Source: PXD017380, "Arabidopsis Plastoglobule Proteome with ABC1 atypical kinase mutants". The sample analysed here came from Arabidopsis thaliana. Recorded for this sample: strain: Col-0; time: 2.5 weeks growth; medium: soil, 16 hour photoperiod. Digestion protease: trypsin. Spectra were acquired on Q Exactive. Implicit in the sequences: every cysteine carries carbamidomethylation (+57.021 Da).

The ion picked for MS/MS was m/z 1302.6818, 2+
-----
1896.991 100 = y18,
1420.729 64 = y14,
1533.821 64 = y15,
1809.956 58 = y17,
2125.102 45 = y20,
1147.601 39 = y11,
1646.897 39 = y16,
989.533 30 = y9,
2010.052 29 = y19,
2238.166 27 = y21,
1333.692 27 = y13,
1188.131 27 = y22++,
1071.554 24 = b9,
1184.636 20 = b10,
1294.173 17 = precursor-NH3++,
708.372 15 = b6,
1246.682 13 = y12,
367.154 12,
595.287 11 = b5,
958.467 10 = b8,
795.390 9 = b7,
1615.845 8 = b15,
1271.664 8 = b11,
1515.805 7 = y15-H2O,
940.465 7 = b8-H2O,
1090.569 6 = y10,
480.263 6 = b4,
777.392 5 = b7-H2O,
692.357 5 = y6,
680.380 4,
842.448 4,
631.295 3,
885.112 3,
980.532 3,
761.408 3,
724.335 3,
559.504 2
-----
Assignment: TQHLDLSYLLSSVGTPSLSSTEIR 99%
PTMs: none
Intensity explained: 95%
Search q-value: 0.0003
Neutral mass: 2603.349 Da
Residues whose order the peaks leave open: T1-Q2, P16-L18, S19-R24